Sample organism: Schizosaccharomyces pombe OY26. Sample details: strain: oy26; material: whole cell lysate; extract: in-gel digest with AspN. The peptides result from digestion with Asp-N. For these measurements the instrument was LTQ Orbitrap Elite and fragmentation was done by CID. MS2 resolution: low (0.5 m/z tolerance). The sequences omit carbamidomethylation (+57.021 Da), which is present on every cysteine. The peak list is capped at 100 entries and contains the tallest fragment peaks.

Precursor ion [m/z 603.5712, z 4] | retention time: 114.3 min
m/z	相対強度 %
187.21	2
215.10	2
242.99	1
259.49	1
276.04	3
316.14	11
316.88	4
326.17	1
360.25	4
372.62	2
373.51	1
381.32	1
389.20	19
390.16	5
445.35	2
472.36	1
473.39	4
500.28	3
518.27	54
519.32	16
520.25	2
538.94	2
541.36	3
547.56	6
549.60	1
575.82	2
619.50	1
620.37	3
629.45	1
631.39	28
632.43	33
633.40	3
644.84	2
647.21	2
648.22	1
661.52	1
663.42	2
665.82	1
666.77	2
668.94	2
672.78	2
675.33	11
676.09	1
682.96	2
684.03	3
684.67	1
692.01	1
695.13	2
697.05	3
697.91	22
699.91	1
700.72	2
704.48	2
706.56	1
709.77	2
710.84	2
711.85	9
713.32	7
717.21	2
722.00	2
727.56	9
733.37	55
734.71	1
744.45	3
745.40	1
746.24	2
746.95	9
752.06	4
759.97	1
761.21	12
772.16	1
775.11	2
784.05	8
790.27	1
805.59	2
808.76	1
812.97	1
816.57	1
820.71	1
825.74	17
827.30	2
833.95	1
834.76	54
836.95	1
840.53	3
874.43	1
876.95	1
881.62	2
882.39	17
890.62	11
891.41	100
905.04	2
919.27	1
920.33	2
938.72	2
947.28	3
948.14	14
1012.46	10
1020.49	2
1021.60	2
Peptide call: DVFEKWNTGKLDSFLIEITR - 99%
Modified residues: none; Molecular formula: C111H171N27O33; Precursor mass error: +1.0 ppm; Intensity explained: 69%; Cleavages seen: 9 of 19; Precursor neutral mass: 2410.256 Da
Identified fragments: y7 (891.41), y18³⁺ (733.37), y4 (518.27), b14²⁺ (834.76), b16³⁺ (632.43), y5 (631.39), y3 (389.20), b14-H2O²⁺ or b14-NH3²⁺ (825.74), b15-NH3²⁺ or b15-H2O²⁺ (882.39), y4 13C (519.32), b13²⁺ (761.21), b17³⁺ (675.33), y5²⁺ (316.14), b17²⁺ (1012.46), y13²⁺ (746.95), y3 13C (390.16), y2 (276.04), y4-H2O (500.28), y6 (744.45), b2 (215.10), b8 (1020.49), a2 (187.21), b8 13C (1021.60), y6 13C (745.40)